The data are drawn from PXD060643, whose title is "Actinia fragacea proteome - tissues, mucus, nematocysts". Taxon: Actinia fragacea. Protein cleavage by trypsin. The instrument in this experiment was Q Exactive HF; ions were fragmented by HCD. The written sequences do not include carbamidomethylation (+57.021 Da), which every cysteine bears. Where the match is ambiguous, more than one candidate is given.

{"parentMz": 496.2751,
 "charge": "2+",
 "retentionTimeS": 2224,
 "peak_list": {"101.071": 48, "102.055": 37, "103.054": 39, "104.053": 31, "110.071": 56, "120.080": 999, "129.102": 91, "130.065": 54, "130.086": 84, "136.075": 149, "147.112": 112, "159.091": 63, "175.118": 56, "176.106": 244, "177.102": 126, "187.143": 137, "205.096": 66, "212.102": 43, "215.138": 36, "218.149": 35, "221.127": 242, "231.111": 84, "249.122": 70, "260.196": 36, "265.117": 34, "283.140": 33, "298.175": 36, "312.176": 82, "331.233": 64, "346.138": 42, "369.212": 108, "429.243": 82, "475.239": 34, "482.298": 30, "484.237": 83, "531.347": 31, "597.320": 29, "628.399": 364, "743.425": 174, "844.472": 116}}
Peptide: FTDPSIAIK (very strong, 99%)
Modifications: none; Elemental formula: C46H74N10O14; Calculated monoisotopic mass: 990.5386 Da; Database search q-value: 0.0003
Peak annotations: imm(F) (120.080) | y1-H2O (129.102) | y1-NH3 (130.086) | y1 (147.112) | a2 (221.127) | b2-H2O (231.111) | b2 (249.122) | y2 (260.196) | int(PSI) (298.175) | y3 (331.233) | b3-H2O (346.138) | int(PSIA) (369.212) | y5 (531.347) | y6 (628.399) | y7 (743.425) | y8 (844.472)